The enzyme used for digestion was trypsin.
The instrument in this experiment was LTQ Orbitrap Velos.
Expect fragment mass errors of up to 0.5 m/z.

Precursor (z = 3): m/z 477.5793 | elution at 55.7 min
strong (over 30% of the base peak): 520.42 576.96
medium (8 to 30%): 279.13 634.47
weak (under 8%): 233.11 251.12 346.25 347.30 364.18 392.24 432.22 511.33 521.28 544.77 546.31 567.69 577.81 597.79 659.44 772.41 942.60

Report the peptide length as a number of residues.
It contains 11 residues.

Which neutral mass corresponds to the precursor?
It comes to 1429.716 Da, via (m/z − 1.00728) × 3.

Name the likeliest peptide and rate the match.
1. YDIPPWLAYHR: 99%

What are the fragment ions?
251.12 a2, 279.13 b2, 347.30 y8³⁺, 392.24 b3, 520.42 y8²⁺, 546.31 y4, 576.96 y9²⁺, 634.47 y10²⁺, 659.44 y5, 772.41 b6, 942.60 y7

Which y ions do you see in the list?
y4, y5, y7, y8, y9 and y10.

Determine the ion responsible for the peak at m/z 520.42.
Ion y8²⁺ is the peak at m/z 520.42: the last 8 residues (PPWLAYHR), charge 2+.

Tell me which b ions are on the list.
b2, b3 and b6.

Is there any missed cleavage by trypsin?
Count: 0.